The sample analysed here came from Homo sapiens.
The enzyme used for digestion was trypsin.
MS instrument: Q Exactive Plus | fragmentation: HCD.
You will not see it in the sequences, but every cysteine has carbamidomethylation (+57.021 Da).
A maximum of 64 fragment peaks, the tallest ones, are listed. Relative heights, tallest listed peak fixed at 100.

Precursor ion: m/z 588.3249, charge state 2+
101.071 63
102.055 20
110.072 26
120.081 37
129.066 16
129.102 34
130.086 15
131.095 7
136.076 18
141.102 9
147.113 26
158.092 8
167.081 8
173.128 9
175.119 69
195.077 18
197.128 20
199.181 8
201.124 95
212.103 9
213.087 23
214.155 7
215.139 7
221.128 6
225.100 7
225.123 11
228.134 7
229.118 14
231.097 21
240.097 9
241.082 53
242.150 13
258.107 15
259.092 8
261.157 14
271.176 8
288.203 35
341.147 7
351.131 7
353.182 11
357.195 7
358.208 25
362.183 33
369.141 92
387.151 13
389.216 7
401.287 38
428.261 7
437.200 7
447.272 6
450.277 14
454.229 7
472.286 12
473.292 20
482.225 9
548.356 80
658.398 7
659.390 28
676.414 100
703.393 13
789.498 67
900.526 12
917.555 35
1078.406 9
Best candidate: EEQLQFLIR [very high, 99%]
Modifications: none
Elemental formula: C53H86N14O16
Error: +0.5 ppm
Share of listed intensity explained: 59%
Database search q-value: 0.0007
Protein match: Phosphatidate cytidylyltransferase 1 (CDS1, Q92903)
Location: 173-181
Taxon: Homo sapiens
Measured neutral mass: 1174.635 Da
Stretches of unproven order: none
Peak assignments: 676.414 y5; 369.141 b3-H2O; 548.356 y4; 175.119 y1; 789.498 y6; 101.071 immonium Q; 241.082 b2-H2O; 401.287 y3; 120.081 immonium F; 288.203 y2; 917.555 y7; 659.390 y5-NH3; 231.097 a2; 102.055 a1; 258.107 int EQ; 242.150 int QL; 387.151 b3; 900.526 y7-NH3; 482.225 b4-H2O; 240.097 int EQ-H2O; 259.092 b2; 271.176 y2-NH3; 158.092 y1-NH3; 389.216 int LQF; 214.155 int QL-CO